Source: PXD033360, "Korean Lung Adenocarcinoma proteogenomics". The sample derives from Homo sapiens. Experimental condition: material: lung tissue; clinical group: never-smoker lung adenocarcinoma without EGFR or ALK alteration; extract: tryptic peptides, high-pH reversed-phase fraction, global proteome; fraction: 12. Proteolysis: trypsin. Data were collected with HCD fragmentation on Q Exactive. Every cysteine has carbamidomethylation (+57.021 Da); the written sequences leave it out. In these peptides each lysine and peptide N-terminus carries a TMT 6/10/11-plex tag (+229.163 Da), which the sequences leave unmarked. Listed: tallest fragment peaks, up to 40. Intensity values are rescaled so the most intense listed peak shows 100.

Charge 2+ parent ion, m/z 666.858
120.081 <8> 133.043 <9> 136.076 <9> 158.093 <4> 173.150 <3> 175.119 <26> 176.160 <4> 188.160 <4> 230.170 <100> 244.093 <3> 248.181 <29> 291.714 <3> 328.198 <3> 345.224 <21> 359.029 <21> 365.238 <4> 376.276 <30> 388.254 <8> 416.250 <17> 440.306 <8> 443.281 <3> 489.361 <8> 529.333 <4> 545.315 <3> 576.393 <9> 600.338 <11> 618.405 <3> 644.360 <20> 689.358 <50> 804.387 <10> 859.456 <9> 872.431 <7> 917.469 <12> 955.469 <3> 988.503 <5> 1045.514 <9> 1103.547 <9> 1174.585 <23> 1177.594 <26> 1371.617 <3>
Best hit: WIDGTGEGLR (0.99)
Modifications: only the fixed ones | Calculated monoisotopic mass: 1331.7037 Da | Share of listed intensity explained: 56% | Bonds covered: 7 of 9 | Protein match: Glutamine synthetase (GLUL, P15104) | Protein positions: 32-41 | Measured neutral mass: 1331.701 Da | Termini: one end was not made by the enzyme | Order taken from the database: G4-G6
Fragment matches:
| m/z | ion |
|---|---|
| 158.093 | y1-NH3 |
| 175.119 | y1 |
| 230.170 | whole tag |
| 244.093 | internal-GEG |
| 328.198 | y3-NH3 |
| 345.224 | y3 |
| 388.254 | a1 |
| 416.250 | b1 |
| 529.333 | b2 |
| 644.360 | b3 |
| 689.358 | y7 |
| 804.387 | y8 |
| 859.456 | b6 |
| 917.469 | y9 |
| 988.503 | b7 |
| 1045.514 | b8 |